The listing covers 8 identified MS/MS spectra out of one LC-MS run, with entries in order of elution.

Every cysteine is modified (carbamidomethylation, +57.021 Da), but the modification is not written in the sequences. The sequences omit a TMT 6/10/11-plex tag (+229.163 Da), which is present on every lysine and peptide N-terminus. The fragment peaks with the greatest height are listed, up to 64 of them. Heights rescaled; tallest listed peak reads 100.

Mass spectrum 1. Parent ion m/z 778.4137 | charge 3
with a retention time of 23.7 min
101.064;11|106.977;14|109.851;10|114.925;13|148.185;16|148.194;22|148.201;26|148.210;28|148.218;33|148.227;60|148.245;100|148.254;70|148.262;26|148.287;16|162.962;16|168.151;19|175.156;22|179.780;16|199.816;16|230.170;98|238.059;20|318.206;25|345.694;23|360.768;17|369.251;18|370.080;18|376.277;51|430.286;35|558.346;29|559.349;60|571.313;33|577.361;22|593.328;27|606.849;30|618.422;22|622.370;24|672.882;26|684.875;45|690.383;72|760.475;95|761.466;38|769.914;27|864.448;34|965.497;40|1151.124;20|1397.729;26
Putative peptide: RGPEVTSQGVQTSSPGCK
Confidence: 0.90
Bonds covered: 6 of 17
Species: Felis catus
Labelled peaks: 376.277 -> y1 +K, 593.328 -> y3 +GC, 690.383 -> y4 +P, 345.694 -> y4^2, 864.448 -> y6 +SS, 965.497 -> y7 +T, 571.313 -> b9^2, 684.875 -> b11^2 +VQ, 769.914 -> b13-18^2, 230.170 -> whole tag

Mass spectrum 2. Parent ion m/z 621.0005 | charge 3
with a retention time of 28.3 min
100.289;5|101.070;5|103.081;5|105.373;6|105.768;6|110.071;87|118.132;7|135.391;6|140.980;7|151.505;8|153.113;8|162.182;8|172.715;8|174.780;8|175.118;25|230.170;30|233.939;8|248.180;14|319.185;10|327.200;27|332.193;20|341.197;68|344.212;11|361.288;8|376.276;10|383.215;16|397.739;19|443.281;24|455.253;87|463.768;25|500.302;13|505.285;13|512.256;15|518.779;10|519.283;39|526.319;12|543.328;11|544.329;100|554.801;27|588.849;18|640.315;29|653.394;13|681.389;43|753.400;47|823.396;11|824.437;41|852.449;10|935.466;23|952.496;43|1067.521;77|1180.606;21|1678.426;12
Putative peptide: NVTHIDQALQEAHR
Confidence: 0.99
Bonds covered: 12 of 13
Species: Felis catus
Labelled peaks: 175.118 -> y1 +R, 383.215 -> y3 +AH, 512.256 -> y4 +E, 640.315 -> y5 +Q, 753.400 -> y6 +L, 824.437 -> y7 +A, 952.496 -> y8 +Q, 1067.521 -> y9 +D, 1180.606 -> y10 +I, 344.212 -> b1 +N, 443.281 -> b2 +V, 544.329 -> b3 +T, 681.389 -> b4 +H, 341.197 -> b4^2, 397.739 -> b5^2 +I, 455.253 -> b6^2 +D, 519.283 -> b7^2 +Q, 554.801 -> b8^2 +A, 935.466 -> y8-17, 526.319 -> b3-18, 332.193 -> b4-18^2, 653.394 -> a4, 101.070 -> imm. Q, 110.071 -> imm. H, 230.170 -> whole tag

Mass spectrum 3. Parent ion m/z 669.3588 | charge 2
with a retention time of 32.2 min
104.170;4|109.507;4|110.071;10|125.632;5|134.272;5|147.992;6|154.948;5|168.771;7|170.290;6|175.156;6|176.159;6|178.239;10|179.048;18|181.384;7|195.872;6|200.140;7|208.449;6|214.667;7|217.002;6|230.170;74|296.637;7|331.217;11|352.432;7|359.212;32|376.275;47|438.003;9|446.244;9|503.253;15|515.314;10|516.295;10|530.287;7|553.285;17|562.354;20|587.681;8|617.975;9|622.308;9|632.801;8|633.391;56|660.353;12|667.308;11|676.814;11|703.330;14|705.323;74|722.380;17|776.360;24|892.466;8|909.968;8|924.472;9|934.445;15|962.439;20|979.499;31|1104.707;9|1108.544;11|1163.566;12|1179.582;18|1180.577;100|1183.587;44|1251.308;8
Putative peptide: ESGSDAWK
Confidence: 0.99
Bonds covered: 5 of 7
Species: Felis catus
Labelled peaks: 376.275 -> y1 +K, 562.354 -> y2 +W, 633.391 -> y3 +A, 892.466 -> y6 +GSD, 979.499 -> y7 +S, 359.212 -> b1 +E, 446.244 -> b2 +S, 705.323 -> b5 +GSD, 776.360 -> b6 +A, 962.439 -> b7 +W, 331.217 -> a1, 934.445 -> a7, 660.353 -> precursor-18^2, 230.170 -> whole tag

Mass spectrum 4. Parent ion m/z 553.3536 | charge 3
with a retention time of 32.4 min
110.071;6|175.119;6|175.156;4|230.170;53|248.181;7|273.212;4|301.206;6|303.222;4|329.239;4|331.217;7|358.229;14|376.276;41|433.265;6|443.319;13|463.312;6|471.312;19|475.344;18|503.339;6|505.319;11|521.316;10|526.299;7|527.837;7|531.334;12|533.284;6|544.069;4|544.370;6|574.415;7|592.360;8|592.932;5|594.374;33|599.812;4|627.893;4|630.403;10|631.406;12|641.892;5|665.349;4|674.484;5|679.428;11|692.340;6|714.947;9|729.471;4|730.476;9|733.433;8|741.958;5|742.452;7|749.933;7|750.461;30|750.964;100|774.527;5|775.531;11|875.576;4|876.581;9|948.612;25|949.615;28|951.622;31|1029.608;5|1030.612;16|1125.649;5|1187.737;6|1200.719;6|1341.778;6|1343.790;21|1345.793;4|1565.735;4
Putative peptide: AGIPKEEVK
Confidence: 0.99
Bonds covered: 7 of 8
Species: Felis catus
Labelled peaks: 376.276 -> y1 +K, 475.344 -> y2 +V, 733.433 -> y4 +EE, 1187.737 -> y6 +PK, 594.374 -> y6^2, 679.428 -> y8^2 +GI, 301.206 -> b1 +A, 358.229 -> b2 +G, 471.312 -> b3 +I, 463.312 -> b5^2 +PK, 527.837 -> b6^2 +E, 592.360 -> b7^2 +E, 641.892 -> b8^2 +V, 273.212 -> a1, 443.319 -> a3, 230.170 -> whole tag

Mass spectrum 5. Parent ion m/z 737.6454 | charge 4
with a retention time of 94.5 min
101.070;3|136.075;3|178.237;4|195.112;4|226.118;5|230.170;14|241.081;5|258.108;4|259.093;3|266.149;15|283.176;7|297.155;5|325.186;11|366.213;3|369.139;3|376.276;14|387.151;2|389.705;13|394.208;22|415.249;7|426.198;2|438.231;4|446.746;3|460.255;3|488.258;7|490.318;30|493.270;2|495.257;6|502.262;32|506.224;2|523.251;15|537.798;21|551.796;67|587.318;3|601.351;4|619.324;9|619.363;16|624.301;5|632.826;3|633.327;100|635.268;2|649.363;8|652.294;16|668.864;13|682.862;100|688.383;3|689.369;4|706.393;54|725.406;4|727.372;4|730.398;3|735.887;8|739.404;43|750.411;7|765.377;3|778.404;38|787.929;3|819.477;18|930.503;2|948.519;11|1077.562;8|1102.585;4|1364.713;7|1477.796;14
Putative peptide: GQPHEPQVYVLPPAQEELSENK
Confidence: 0.99
Bonds covered: 17 of 21
Labelled peaks: 376.276 -> y1 +K, 490.318 -> y2 +N, 619.363 -> y3 +E, 706.393 -> y4 +S, 819.477 -> y5 +L, 948.519 -> y6 +E, 1077.562 -> y7 +E, 735.887 -> y11^2, 415.249 -> b2 +GQ, 649.363 -> b4 +PH, 325.186 -> b4^2, 778.404 -> b5 +E, 389.705 -> b5^2, 438.231 -> b6^2 +P, 502.262 -> b7^2 +Q, 1102.585 -> b8 +V, 551.796 -> b8^2, 633.327 -> b9^2 +Y, 1364.713 -> b10 +V, 682.862 -> b10^2, 1477.796 -> b11 +L, 739.404 -> b11^2, 787.929 -> b12^2 +P, 601.351 -> y3-18, 688.383 -> y4-18, 689.369 -> y4-17, 930.503 -> y6-18, 727.372 -> y11-17^2, 730.398 -> b11-18^2, 750.411 -> a5, 195.112 -> internal PP, 226.118 -> internal QP, 241.081 -> internal EE-18, 258.108 -> internal QE, 259.093 -> internal EE, 266.149 -> internal PPA, 297.155 -> internal PAQ, 369.139 -> internal QEE-18, 387.151 -> internal QEE, 394.208 -> internal PPAQ, 426.198 -> internal PAQE, 523.251 -> internal PPAQE, 587.318 -> internal PQVYV, 652.294 -> internal PPAQEE, 101.070 -> imm. Q, 136.075 -> imm. Y, 230.170 -> whole tag

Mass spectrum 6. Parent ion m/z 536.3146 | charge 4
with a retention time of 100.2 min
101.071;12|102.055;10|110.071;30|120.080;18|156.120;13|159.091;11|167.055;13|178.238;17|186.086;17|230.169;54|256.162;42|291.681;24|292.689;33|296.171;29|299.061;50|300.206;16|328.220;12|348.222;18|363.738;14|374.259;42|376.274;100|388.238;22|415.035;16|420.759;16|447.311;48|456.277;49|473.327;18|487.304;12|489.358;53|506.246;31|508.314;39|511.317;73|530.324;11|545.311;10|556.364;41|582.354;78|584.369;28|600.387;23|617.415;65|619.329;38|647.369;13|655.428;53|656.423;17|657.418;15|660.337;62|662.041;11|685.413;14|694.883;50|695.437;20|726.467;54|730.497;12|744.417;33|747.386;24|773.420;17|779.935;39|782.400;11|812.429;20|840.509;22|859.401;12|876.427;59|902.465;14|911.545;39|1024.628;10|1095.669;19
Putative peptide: SIDDLEEKVAHAK
Confidence: 0.99
Bonds covered: 10 of 12
Species: Felis catus
Labelled peaks: 376.274 -> y1 +K, 447.311 -> y2 +A, 584.369 -> y3 +H, 292.689 -> y3^2, 556.364 -> y6^2 +KVA, 685.413 -> y8^2 +EE, 545.311 -> b3 +SID, 660.337 -> b4 +D, 773.420 -> b5 +L, 902.465 -> b6 +E, 694.883 -> b8^2 +EK, 744.417 -> b9^2 +V, 779.935 -> b10^2 +A, 102.055 -> imm. E, 110.071 -> imm. H, 230.169 -> whole tag
Probably mixed in: M[Oxidation]EIQEIQLK, charge 3, m/z 535.98; its peaks: 489.358 -> y2, 506.246 -> b2, 617.415 -> y3, 619.329 -> b3, 730.497 -> y4, 747.386 -> b4, 876.427 -> b5

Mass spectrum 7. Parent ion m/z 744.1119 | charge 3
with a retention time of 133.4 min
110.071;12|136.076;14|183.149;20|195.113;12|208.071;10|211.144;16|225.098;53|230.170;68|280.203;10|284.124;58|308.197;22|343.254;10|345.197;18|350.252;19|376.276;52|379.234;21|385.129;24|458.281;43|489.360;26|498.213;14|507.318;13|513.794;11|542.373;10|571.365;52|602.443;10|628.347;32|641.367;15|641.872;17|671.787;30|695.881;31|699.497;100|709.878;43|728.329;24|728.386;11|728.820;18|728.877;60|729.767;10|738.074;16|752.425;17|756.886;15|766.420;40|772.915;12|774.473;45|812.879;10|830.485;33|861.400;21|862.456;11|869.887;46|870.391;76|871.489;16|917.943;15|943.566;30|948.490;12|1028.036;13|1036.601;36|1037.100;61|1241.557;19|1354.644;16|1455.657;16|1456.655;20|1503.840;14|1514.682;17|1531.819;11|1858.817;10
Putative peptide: DLLPSRDTQYLPLLK
Confidence: 0.99
Bonds covered: 10 of 14
Labelled peaks: 376.276 -> y1 +K, 489.360 -> y2 +L, 602.443 -> y3 +L, 699.497 -> y4 +P, 350.252 -> y4^2, 830.485 -> y12^2, 943.566 -> y14^2 +LL, 345.197 -> b1 +D, 458.281 -> b2 +L, 571.365 -> b3 +L, 513.794 -> b7^2, 628.347 -> b9^2 +TQ, 709.878 -> b10^2 +Y, 1531.819 -> b11 +L, 766.420 -> b11^2, 871.489 -> b13^2 +PL, 1503.840 -> a11, 136.076 -> imm. Y, 230.170 -> whole tag

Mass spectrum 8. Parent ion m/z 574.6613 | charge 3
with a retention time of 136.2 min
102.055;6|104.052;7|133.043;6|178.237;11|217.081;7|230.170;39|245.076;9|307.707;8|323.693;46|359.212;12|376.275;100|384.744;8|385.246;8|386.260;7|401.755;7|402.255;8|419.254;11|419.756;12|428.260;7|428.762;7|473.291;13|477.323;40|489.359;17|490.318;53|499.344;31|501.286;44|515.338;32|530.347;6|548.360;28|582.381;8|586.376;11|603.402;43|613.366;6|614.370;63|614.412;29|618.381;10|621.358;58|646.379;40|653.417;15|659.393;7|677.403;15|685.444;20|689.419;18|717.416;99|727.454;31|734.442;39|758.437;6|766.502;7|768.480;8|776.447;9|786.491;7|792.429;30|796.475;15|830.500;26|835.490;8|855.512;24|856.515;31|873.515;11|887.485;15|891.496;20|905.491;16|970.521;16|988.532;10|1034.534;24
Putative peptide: DGVILCTLMNK
Confidence: 0.99
Bonds covered: 8 of 10
Species: Felis catus
Labelled peaks: 376.275 -> y1 +K, 490.318 -> y2 +N, 621.358 -> y3 +M, 734.442 -> y4 +L, 835.490 -> y5 +T, 501.286 -> b3 +DGV, 614.370 -> b4 +I, 727.454 -> b5 +L, 887.485 -> b6 +C, 988.532 -> b7 +T, 717.416 -> y4-17, 359.212 -> y4-17^2, 970.521 -> b7-18, 473.291 -> a3, 586.376 -> a4, 104.052 -> imm. M, 133.043 -> imm. C(cam), 230.170 -> whole tag
Probably mixed in: VGLM[Oxidation]AIVDEATK, charge 3, m/z 574.34; its peaks: 386.260 -> b2, 477.323 -> y2, 499.344 -> b3, 548.360 -> y3, 646.379 -> b4, 677.403 -> y4, 792.429 -> y5, 830.500 -> b6, 891.496 -> y6

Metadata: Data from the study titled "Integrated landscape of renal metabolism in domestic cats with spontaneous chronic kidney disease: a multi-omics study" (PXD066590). organism=Felis catus. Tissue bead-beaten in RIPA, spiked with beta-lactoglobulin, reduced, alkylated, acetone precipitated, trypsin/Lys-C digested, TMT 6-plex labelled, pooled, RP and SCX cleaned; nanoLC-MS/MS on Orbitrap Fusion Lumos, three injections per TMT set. Recorded for this sample: material: kidney medulla. The digesting enzyme was trypsin. Mass spectrometer used: Orbitrap Fusion Lumos.